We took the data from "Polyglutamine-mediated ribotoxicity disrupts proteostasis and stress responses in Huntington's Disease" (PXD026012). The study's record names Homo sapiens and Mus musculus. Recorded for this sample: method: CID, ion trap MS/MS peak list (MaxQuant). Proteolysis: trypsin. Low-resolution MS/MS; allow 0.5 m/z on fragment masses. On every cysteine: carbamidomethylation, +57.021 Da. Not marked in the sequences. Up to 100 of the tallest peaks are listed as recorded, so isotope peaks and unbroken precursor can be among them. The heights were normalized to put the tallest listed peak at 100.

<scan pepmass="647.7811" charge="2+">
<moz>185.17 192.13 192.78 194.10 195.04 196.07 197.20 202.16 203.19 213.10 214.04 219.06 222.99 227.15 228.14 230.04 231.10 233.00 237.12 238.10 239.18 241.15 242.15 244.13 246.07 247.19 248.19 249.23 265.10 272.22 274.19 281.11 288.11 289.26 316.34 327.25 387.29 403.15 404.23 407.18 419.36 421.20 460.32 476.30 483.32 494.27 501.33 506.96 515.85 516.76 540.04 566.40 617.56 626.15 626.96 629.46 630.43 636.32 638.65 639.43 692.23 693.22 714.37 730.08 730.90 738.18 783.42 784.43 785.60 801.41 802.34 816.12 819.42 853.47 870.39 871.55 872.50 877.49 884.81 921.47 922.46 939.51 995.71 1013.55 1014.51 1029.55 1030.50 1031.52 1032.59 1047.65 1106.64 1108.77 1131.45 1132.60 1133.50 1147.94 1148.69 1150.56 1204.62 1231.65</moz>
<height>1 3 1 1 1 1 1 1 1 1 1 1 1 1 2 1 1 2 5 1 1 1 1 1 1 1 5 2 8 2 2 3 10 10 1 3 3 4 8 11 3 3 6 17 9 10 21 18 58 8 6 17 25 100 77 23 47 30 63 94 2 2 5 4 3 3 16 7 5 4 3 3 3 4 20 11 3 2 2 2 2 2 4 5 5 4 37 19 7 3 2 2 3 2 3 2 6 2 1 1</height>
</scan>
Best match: YTCSFCGK(+43.01)TK (confidence 90%)
Modified residues: carbamylation on K8 | Calculated mass: 1293.5482 Da | Mass error: -0.4 ppm | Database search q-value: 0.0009 | Observed mass: 1293.548 Da | Order not fixed by the main ion series: T9-K10
Fragment assignments:
m/z 237.12: a2
m/z 248.19: y2
m/z 265.10: b2
m/z 407.18: b3-H2O
m/z 419.36: y3
m/z 476.30: y4
m/z 494.27: b4-H2O
m/z 506.96: y8-H2O(2+)
m/z 515.85: y8(2+)
m/z 566.40: y9(2+)
m/z 636.32: y5
m/z 638.65: parent-H2O(2+)
m/z 783.42: y6
m/z 784.43: y6 M+1
m/z 801.41: b6-H2O
m/z 819.42: b6
m/z 853.47: y7-NH3
m/z 870.39: y7
m/z 871.55: y7 M+1
m/z 1029.55: b8-H2O
m/z 1030.50: y8
m/z 1031.52: y8 M+1